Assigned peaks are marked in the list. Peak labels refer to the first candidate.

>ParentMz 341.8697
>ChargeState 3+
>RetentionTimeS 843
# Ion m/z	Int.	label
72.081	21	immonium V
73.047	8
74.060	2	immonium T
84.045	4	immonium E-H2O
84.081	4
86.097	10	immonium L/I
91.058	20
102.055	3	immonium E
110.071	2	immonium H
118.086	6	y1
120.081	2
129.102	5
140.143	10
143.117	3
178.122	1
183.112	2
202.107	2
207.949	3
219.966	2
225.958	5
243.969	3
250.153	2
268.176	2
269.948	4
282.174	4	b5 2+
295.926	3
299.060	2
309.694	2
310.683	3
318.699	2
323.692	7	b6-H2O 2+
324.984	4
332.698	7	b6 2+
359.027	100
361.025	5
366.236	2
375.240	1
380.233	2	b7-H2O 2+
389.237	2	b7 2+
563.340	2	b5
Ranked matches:
1. GRVLHTLEV, 80%
Neutral mass: 1022.587 Da

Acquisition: The sample was prepared from Homo sapiens. Tissue pulverised and lysed; HLA class I complexes immunopurified with W6/32 antibody on Protein G; peptides eluted in 10% acetic acid; offline RP-HPLC into 11 pooled fractions; nano LC-MS/MS on Q Exactive, label-free. No protease was added before measurement. MS used: Q Exactive HF.